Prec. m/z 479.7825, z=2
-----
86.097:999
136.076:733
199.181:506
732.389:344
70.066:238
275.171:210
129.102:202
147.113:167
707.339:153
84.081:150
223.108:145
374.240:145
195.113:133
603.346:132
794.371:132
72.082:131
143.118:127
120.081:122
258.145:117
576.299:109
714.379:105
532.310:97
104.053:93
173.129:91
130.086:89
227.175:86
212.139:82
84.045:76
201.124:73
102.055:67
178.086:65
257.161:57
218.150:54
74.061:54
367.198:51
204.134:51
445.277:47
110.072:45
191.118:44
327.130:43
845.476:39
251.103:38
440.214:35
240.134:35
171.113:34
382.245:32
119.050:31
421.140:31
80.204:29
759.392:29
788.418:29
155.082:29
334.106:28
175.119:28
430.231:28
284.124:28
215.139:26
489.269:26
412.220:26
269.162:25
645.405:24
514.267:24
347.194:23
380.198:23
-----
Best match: LIEASGLQK
Conf.: 0.99
Close rivals: nothing close
PTMs: none; Calculated monoisotopic mass: 957.5495 Da; Explained intensity: 52%; Bond coverage: 7 of 8; Protein match: DNA 3'-5' helicase (FUT82_11585, A0A0B7H1B7); Residues: 529-537
Ions assigned: [(84.05, "imm(E-18)"), (84.08, "imm(K-17)"), (86.10, "imm(L/I)"), (102.06, "imm(E)"), (129.10, "y1-18"), (130.09, "y1-17"), (143.12, "int GL-28"), (147.11, "y1"), (171.11, "int GL"), (199.18, "a2"), (227.18, "b2"), (257.16, "y2-18"), (258.15, "y2-17"), (275.17, "y2"), (445.28, "y4"), (532.31, "y5"), (603.35, "y6"), (714.38, "y7-18"), (732.39, "y7"), (845.48, "y8")]
Further peaks fit a co-eluting peptide: YSMSDVGAK [z=2] - y2 218.15, b2 251.10, y4 374.24, y5 489.27, y6 576.30, y7 707.34, y8 794.37

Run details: Digestion was done with trypsin. Acquisition was done on Q Exactive.